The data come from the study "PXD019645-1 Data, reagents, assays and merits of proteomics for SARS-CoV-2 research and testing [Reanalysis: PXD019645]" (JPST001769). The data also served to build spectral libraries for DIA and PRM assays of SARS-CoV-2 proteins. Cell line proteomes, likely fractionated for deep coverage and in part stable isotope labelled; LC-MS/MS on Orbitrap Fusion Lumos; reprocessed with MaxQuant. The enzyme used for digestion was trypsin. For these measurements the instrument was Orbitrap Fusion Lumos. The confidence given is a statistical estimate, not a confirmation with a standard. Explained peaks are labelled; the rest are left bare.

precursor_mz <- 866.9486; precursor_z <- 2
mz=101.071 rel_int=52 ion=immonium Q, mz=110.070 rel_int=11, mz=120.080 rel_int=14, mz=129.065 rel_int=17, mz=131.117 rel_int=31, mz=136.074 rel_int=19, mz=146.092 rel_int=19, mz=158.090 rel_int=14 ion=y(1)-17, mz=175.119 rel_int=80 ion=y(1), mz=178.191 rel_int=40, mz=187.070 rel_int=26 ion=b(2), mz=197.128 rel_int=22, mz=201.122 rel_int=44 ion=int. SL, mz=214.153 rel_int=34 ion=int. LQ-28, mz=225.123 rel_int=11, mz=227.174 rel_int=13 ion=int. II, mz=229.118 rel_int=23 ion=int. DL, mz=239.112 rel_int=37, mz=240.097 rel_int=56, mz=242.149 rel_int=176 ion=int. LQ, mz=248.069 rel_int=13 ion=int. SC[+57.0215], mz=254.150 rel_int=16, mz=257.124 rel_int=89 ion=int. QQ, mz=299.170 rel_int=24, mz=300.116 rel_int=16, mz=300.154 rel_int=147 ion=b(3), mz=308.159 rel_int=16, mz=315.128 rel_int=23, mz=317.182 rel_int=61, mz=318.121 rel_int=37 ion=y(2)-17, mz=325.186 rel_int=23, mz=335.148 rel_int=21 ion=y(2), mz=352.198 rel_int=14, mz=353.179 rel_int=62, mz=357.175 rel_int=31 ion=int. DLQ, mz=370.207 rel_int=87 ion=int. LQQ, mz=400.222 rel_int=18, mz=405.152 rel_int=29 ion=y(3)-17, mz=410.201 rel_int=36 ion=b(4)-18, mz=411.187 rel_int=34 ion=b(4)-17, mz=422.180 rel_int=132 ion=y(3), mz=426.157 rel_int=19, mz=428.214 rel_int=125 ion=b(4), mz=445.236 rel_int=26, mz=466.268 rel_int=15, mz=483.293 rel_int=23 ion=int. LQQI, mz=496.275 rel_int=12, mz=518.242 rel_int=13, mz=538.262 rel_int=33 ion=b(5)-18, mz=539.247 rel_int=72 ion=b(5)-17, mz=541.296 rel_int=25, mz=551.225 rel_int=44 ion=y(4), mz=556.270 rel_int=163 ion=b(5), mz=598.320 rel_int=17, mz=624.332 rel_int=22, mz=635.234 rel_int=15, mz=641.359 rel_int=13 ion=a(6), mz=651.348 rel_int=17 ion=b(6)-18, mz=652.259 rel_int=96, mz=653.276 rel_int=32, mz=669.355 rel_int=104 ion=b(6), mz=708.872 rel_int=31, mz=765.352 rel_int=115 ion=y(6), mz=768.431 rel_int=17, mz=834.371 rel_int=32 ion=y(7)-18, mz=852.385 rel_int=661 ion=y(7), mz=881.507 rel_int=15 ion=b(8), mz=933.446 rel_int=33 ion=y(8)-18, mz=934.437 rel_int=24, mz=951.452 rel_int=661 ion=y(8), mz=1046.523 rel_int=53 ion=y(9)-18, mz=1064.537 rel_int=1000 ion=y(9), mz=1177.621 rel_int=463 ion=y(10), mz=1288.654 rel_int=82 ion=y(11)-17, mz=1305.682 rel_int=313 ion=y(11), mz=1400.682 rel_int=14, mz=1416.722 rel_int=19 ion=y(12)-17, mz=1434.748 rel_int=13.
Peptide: ADLQQIIVSLTESC[+57.0215]R 99%
Elemental formula: C72H125N21O26S
Explained intensity: 85%
Bonds covered: 12 of 14
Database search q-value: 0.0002
Precursor neutral mass: 1731.883 Da
Order not fixed by the main ion series: A1-D2, L10-T11